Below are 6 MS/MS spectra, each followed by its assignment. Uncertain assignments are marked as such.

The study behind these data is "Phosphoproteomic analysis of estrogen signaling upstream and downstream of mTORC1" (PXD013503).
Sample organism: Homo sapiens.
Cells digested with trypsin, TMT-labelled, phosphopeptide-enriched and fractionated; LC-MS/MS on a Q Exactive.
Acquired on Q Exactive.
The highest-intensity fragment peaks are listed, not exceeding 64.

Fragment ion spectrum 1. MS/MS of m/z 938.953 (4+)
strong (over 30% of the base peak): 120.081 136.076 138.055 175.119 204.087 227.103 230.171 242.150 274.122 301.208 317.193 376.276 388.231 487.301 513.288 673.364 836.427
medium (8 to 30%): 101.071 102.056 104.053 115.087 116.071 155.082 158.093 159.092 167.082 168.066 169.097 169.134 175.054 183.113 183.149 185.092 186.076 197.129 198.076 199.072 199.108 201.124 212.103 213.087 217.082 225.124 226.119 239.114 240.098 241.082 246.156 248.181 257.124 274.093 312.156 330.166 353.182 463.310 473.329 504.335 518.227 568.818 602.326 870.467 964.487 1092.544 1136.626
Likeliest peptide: unidentified

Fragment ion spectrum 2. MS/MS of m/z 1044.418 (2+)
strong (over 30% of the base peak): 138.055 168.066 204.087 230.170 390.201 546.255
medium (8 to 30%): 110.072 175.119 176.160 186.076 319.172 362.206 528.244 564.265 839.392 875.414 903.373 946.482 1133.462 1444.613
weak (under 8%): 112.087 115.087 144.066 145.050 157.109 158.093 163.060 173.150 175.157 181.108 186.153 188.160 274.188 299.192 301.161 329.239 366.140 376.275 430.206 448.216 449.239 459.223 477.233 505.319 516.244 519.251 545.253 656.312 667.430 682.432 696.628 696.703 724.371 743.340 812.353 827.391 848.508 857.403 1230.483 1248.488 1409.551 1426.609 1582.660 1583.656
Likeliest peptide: (+229.16)-C(+57.02)SS(+79.97)PVDTEC(+57.02)SHAEGSR
Assignment confidence: very high
Peak identities: 110.072 H immonium, 112.087 R-NH3 immonium, 157.109 y1-H2O, 158.093 y1-NH3, 175.119 y1, 230.170 whole tag, 301.161 y3-H2O, 319.172 y3, 362.206 a1, 390.201 b1, 430.206 y4-H2O, 448.216 y4, 449.239 a2, 459.223 b2-H2O, 477.233 b2, 519.251 y5, 546.255 b3-H3PO4, 656.312 y6, 743.340 y7, 857.403 b6-H3PO4, 903.373 y8, 1133.462 y10, 1230.483 y11-H2O, 1248.488 y11, 1426.609 y13-H2O, 1444.613 y13

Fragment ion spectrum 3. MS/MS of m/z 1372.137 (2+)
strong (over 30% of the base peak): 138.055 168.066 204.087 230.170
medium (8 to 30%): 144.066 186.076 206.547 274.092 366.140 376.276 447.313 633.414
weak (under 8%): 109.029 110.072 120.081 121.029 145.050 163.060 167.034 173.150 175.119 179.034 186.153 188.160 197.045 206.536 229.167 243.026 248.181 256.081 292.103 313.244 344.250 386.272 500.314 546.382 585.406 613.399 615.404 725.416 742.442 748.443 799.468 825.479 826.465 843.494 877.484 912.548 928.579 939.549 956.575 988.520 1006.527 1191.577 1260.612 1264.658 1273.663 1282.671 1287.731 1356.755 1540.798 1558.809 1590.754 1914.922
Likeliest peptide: no peptide assigned

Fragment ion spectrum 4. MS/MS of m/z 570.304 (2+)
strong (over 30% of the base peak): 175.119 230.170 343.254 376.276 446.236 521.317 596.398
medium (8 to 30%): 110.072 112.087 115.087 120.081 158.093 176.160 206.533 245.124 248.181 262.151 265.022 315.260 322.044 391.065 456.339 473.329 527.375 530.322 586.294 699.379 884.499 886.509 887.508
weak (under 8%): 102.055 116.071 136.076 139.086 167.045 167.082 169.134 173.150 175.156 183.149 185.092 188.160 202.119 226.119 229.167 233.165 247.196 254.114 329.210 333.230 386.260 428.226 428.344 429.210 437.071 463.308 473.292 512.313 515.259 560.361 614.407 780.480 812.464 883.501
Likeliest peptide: (+229.16)-LLAS(+79.97)PSSR
Assignment confidence: very high
Peak identities: 112.087 R-NH3 immonium, 158.093 y1-NH3, 167.082 int PS-H2O, 175.119 y1, 185.092 int PS, 230.170 whole tag, 245.124 y2-NH3, 262.151 y2, 315.260 a1, 343.254 b1, 428.226 y4-H2O, 428.344 a2, 429.210 y4-NH3, 446.236 y4, 456.339 b2, 515.259 y5-H3PO4, 521.317 parent-H3PO4++, 527.375 b3, 586.294 y6-H3PO4, 596.398 b4-H3PO4, 699.379 y7-H3PO4, 780.480 b6-H3PO4

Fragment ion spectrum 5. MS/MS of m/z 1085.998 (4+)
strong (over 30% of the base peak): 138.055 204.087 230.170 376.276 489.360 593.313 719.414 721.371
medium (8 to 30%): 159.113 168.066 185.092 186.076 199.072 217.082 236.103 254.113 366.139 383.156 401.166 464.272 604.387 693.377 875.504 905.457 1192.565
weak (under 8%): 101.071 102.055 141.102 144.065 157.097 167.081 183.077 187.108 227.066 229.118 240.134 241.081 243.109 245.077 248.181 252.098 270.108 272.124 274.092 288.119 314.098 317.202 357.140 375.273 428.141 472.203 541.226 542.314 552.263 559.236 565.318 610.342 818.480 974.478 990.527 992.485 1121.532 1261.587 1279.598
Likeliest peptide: unidentified

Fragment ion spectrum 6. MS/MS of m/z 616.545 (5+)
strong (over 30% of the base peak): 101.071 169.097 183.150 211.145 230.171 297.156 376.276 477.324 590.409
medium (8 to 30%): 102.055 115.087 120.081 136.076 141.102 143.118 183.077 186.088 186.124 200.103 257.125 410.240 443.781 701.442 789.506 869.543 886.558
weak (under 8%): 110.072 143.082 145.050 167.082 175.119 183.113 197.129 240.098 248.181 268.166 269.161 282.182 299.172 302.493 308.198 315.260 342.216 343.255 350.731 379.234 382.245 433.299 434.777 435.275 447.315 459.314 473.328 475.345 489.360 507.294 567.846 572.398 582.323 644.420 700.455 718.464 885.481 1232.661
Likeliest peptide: (+229.16)-LSLTRS(+79.97)PVS(+79.97)PLAAQGIPLPAQLTK(+229.16) with an M+2 precursor
Assignment confidence: high
Peak identities: 101.071 Q immonium, 115.087 int AA-CO, 141.102 int PA-CO, 143.082 int AA, 169.097 int PA, 183.150 int PL-CO, 186.088 int QG, 197.129 int PV, 200.103 int AQ, 211.145 int PL, 230.171 whole tag, 257.125 int AQG, 268.166 int GIP, 282.182 int PLA, 297.156 int PAQ, 299.172 int QGI, 308.198 int PLP, 315.260 a1, 343.255 b1, 350.731 y4-H2O++, 376.276 y1, 379.234 int PLPA, 410.240 int LPAQ, 434.777 y6-H2O++, 435.275 b6-H3PO4++, 443.781 y6++, 459.314 y2-H2O, 477.324 y2, 507.294 int PLPAQ, 572.398 y3-H2O, 582.323 b8++, 590.409 y3, 644.420 b4, 700.455 y4-H2O, 701.442 y4-NH3, 718.464 y4, 789.506 y5, 869.543 b6-H3PO4, 885.481 b15-H3PO4++, 886.558 y6, 1232.661 b9-H3PO4